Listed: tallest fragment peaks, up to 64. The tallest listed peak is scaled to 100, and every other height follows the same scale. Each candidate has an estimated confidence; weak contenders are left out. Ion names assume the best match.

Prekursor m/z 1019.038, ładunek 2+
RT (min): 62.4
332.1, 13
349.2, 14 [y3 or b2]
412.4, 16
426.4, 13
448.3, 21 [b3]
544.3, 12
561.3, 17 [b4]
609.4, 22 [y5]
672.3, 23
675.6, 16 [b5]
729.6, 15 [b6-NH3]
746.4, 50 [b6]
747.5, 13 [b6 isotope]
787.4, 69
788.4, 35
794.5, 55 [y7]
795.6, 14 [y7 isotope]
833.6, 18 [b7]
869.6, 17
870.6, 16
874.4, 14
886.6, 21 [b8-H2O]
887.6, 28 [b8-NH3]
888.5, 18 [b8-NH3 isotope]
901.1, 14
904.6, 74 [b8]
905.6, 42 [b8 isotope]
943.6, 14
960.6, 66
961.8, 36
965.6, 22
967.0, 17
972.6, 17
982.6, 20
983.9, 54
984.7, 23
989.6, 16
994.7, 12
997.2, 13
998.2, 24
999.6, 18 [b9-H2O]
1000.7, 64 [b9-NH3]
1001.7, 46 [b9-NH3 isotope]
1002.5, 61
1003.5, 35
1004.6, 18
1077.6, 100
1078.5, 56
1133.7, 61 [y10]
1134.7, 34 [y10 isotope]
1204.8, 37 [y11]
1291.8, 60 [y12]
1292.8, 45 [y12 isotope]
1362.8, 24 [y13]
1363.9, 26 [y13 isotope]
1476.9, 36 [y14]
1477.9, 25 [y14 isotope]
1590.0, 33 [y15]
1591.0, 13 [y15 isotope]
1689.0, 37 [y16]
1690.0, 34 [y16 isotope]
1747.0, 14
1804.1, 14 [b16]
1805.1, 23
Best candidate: (cam)-YKVLNASAIPEGQFIDSK
Assignment confidence: weak
Runners-up: YK(cam)VLNASAIPEGQFIDSK, very weak
Measured neutral mass: 2036.061 Da

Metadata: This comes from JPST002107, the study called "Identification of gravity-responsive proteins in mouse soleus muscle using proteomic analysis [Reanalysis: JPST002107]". The sample comes from Mus musculus. Recorded for this sample: strain: C57BL/6J; material: soleus muscle; treatment: hindlimb unloading. Peptides were produced with trypsin as the protease. Measurements were performed with LTQ Orbitrap Elite as the instrument. Low-resolution MS/MS; allow 0.5 m/z on fragment masses.